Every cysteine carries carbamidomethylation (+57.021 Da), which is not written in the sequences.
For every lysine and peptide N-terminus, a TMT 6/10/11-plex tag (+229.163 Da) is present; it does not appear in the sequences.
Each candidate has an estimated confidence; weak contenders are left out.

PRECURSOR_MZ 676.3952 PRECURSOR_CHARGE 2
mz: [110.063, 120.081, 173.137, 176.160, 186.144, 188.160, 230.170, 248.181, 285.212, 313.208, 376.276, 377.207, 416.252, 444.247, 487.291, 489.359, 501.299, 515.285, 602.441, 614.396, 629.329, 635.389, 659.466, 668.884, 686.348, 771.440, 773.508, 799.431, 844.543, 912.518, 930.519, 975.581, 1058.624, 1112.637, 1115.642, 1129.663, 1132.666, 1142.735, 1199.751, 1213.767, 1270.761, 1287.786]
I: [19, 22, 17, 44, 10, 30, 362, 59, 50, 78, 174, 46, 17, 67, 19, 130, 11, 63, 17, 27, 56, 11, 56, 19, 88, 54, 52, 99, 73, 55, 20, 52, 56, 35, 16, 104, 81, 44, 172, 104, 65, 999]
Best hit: M[Oxidation]MANGILK
Posterior probability: 99%
Runners-up: nothing close
From protein: Adenosylhomocysteinase (AHCY, P23526)
Peak assignments: {"230.170": "intact tag", "376.276": "y1", "377.207": "b1", "444.247": "b2-CH4SO", "489.359": "y2", "515.285": "b3-CH4SO", "602.441": "y3", "629.329": "b4-CH4SO", "659.466": "y4", "686.348": "b5-CH4SO", "773.508": "y5", "799.431": "b6-CH4SO", "844.543": "y6", "912.518": "b7-CH4SO", "975.581": "y7"}

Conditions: The material is from Homo sapiens. The sample: material: secretome (cell culture supernatant). For digestion, trypsin was used. Spectrometer: Q Exactive.